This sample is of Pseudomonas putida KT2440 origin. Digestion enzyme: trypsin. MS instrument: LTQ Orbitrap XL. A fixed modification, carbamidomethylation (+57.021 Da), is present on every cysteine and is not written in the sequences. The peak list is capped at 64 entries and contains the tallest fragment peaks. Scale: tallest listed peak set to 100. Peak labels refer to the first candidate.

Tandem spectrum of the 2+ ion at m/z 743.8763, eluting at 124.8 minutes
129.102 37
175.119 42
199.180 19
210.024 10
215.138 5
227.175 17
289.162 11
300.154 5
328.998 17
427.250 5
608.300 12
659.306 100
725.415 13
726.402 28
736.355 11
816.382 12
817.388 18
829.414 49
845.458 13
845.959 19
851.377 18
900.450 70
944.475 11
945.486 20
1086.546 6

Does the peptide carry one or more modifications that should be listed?
Negative.

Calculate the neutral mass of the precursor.
Take the m/z, subtract 1.00728, multiply what remains by 2, and you get 1485.738 Da.

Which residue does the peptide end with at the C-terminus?
It is arginine (R).

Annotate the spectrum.
y1 175.12 | y2 289.16 | y6 659.31 | y8 829.41 | y9 900.45 | y11 1086.55 | b3 300.15 | internal-LT 215.14

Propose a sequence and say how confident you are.
1) DALTSVAGIPASDNR - almost certain, 99%

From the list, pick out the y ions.
y1, y2, y6, y8, y9 and y11.